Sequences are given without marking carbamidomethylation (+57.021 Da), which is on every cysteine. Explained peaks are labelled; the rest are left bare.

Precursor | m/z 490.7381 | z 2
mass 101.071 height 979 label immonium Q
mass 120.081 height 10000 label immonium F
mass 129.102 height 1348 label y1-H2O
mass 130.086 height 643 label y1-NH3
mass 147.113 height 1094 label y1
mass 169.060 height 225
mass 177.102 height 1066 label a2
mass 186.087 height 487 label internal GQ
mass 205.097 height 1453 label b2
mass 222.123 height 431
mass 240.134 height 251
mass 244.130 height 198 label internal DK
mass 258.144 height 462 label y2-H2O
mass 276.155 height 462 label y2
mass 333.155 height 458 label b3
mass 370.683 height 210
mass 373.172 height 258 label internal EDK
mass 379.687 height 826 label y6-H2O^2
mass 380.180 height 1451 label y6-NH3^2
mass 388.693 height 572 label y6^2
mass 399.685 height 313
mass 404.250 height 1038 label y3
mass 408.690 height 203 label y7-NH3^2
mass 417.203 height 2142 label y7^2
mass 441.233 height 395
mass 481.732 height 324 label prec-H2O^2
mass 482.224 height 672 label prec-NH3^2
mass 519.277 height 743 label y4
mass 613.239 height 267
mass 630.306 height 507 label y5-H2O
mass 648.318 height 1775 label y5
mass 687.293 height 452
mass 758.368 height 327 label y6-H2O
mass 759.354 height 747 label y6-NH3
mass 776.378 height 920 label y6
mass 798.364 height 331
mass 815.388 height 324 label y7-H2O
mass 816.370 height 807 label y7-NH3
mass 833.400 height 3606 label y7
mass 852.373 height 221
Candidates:
  FGQEDKEK (confident, 99%)
Mods: none
Bond coverage: 7 of 7
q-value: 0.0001

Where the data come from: Derived from Marchantia polymorpha. Sample conditions: run type: fraction series; material: thallus with rhizoids; pooled conditions: Tak-1, Tak-2, Mpfer-1, Mpmri-1; extract: strong cation exchange fractionation; fraction: SCX fraction 7. Proteins were proteolysed with trypsin. Tandem mass spectra were obtained on Q Exactive Plus by means of HCD fragmentation.